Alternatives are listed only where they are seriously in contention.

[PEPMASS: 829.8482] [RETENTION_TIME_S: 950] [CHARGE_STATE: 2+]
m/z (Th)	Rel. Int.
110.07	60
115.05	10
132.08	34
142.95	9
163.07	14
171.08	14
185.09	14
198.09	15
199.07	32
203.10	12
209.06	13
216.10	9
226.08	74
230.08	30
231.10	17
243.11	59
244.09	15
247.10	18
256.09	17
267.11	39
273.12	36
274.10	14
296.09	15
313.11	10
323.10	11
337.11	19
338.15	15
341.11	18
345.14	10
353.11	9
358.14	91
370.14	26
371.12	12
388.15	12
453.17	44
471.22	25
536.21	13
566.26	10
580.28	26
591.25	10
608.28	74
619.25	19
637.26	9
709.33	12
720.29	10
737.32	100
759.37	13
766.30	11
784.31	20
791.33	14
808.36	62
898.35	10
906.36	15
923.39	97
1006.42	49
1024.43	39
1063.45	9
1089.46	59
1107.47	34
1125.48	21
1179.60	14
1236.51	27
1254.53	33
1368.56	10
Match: DNQIHEADTTENQSG (0.99)
Modifications: none; Mass error: +0.2 ppm; Intensity explained: 75%; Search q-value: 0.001; Source protein: Sodium/potassium-transporting ATPase subunit alpha-1 (ATP1A1, P05023); Protein positions: 394-408; Species: Homo sapiens; Order not shown by the fragments: D1-N2, S14-G15
Fragment assignments:
110.07	imm(H)
163.07	y2
185.09	int. TT-H2O
198.09	int. QS-H2O
203.10	int. TT
216.10	int. QS
226.08	int. EN-H2O
230.08	b2
231.10	int. TE
243.11	int. NQ
244.09	int. EN
267.11	int. HE
273.12	y3-H2O
274.10	y3-NH3
338.15	int. HEA
341.11	b3-NH3
345.14	int. TEN
358.14	b3
388.15	y4-NH3
453.17	int. HEAD
471.22	b4
580.28	a5
591.25	b5-NH3
608.28	b5
619.25	b11-NH3++
709.33	a6
720.29	b6-NH3
737.32	b6
791.33	b7-NH3
808.36	b7
906.36	b8-NH3
923.39	b8
1006.42	b9-H2O
1024.43	b9
1107.47	b10-H2O
1125.48	b10
1236.51	b11-H2O
1254.53	b11
1368.56	b12

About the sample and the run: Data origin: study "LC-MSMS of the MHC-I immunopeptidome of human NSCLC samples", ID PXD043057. Sample organism: Homo sapiens. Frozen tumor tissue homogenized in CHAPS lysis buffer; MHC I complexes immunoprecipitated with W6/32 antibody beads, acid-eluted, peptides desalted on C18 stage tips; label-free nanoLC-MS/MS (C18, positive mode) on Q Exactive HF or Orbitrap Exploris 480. Prep note: protease digestion skipped.